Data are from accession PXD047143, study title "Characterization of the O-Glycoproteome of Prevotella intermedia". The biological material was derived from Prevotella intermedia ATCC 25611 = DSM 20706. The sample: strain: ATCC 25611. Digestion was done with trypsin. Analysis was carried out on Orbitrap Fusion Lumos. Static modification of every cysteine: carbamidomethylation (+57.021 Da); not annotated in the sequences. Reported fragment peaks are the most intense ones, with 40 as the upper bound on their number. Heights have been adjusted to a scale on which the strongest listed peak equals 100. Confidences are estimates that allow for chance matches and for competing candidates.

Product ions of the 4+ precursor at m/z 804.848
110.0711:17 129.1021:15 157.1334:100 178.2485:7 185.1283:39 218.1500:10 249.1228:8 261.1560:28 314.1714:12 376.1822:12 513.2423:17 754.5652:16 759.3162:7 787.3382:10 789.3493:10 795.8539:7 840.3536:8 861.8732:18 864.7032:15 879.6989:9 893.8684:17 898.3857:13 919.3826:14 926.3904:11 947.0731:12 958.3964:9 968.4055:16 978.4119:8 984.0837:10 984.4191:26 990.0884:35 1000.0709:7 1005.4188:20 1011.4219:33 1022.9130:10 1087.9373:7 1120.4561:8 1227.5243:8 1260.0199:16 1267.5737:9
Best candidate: AIEFTHSKEEEEGYEEM(+15.99)REAYEHDGGK
How sure: fairly high
Molecular formula: C136H198N36O53S | Monoisotopic mass: 3215.3626 Da | Explained intensity: 62% | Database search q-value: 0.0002 | Neutral mass: 3215.363 Da | Stretches of unproven order: A1-I2, T5-E10, G13-R18, E19-E22, G25-K27
Fragment matches: y3 261.1560, y4 376.1822, y5 513.2423, y9 1005.4188, y15++ 893.8684, y16++ 958.3964, y17++ 1022.9130, y23+++ 919.3826, y24+++ 968.4055, y25+++ 1011.4219, b2 185.1283, b3 314.1714, y1-H2O 129.1021, y7-H2O 787.3382, y15-CH4SO++ 861.8732, y16-CH4SO++ 926.3904, a2 157.1334, int. FT 249.1228, H immonium 110.0711